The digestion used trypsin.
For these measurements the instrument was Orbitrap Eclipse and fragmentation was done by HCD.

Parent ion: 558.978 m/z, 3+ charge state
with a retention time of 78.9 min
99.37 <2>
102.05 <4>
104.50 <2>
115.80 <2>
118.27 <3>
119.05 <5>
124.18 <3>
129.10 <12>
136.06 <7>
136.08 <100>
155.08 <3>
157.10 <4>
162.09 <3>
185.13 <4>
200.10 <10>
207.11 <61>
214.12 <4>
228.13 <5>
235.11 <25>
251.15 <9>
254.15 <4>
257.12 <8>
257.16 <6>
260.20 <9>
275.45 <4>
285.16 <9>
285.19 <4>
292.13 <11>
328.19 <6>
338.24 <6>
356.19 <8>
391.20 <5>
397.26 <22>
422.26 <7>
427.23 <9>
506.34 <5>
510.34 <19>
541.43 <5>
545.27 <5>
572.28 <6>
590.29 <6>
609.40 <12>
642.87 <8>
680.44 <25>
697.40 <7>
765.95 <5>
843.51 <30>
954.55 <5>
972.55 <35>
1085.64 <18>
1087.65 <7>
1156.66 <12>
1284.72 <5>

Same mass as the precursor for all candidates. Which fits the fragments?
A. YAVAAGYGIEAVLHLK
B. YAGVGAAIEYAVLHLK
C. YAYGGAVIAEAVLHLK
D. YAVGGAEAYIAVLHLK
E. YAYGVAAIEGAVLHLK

B fits best.

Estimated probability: 99%
Peak assignments: immonium Y 136.08 | a2 207.11 | y8 972.55 | y7 843.51 | b2 235.11 | y6 680.44 | y3 397.26 | y4 510.34 | y9 1085.64 | y10 1156.66 | y1-H2O 129.10 | y5 609.40 | b3 292.13 | internal GAA 200.10 | internal AGVG 285.16 | y2 260.20 | internal LH 251.15 | y12++ 642.87 | y7++ 422.26 | b7-H2O 572.28 | b7 590.29 | internal AGV 228.13 | y8-H2O 954.55 | b4 391.20 | y12 1284.72 | internal AI 185.13 | internal GV 157.10 | immonium E 102.05 | internal GVG 214.12